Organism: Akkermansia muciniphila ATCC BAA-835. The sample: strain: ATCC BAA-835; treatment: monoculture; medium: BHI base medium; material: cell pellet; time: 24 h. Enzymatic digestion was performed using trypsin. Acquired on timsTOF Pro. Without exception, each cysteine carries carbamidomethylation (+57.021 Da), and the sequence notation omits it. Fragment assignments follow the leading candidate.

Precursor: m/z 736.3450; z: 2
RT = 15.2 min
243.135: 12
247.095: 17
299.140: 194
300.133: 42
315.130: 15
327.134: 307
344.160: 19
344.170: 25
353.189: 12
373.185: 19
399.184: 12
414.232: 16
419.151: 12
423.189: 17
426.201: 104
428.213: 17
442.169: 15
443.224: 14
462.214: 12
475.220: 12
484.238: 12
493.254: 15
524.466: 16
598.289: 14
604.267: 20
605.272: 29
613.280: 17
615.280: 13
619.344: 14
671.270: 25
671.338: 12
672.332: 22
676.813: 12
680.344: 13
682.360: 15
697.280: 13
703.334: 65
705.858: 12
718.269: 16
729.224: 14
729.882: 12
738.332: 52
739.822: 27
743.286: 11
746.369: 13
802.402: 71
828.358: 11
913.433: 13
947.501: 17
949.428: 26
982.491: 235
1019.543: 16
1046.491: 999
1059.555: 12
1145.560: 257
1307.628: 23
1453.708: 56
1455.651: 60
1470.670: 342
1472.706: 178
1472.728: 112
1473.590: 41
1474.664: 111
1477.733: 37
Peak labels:
- a2, 299.140
- b2, 327.134
- b3, 426.201
- y4, 475.220
- y5, 604.267
- y6, 703.334
- y7, 802.402
- y9-CH4SO, 982.491
- y9, 1046.491
- y10, 1145.560
Match: YYVPM(ox)VVEQDGR
Confidence: 98%
Elemental formula: C65H98N16O21S
Calculated monoisotopic mass: 1470.6813 Da
Precursor mass error: -4.0 ppm
Explained intensity: 57%
Bond coverage: 6 of 11
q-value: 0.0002
Organism: Akkermansia muciniphila
Order not fixed by the main ion series: P4-M5, Q9-R12